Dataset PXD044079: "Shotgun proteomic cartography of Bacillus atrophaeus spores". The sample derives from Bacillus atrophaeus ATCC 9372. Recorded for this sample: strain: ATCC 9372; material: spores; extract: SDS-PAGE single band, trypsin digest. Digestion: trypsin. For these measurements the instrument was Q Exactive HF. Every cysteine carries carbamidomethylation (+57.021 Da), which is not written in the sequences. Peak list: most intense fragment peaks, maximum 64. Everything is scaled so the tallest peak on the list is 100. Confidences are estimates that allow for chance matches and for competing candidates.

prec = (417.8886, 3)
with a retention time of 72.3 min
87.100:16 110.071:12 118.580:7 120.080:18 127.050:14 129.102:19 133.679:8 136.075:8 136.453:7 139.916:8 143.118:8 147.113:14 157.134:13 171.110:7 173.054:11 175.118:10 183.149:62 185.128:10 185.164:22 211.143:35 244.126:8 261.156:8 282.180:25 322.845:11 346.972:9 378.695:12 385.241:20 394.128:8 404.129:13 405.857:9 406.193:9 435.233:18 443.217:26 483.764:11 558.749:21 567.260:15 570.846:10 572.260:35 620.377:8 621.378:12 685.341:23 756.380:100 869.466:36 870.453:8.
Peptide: GDIPLAIEHMR (99%)
Calculated monoisotopic mass: 1250.6441 Da | Share of listed intensity explained: 43% | Cleavages seen: 8 of 10 | From protein: Aldehyde dehydrogenase (BATR1942_08325, A0ABM5LXD2) | Position in protein: 119-129 | Observed mass: 1250.644 Da | Specificity: one end was not made by the enzyme
Fragment matches:
87.100:16(?) 110.071:12(Imm-H) 118.580:7(?) 120.080:18(?) 127.050:14(?) 129.102:19(?) 133.679:8(?) 136.075:8(?) 136.453:7(?) 139.916:8(?) 143.118:8(?) 147.113:14(?) 157.134:13(?) 171.110:7(?) 173.054:11(b2) 175.118:10(y1) 183.149:62(?) 185.128:10(?) 185.164:22(?) 211.143:35(?) 244.126:8(?) 261.156:8(?) 282.180:25(int(PLA)) 322.845:11(y8^3) 346.972:9(?) 378.695:12(y6^2) 385.241:20(?) 394.128:8(?) 404.129:13(?) 405.857:9(?) 406.193:9(?) 435.233:18(y7^2) 443.217:26(y3) 483.764:11(y8^2) 558.749:21(?) 567.260:15(?) 570.846:10(?) 572.260:35(y4) 620.377:8(?) 621.378:12(?) 685.341:23(y5) 756.380:100(y6) 869.466:36(y7) 870.453:8(?).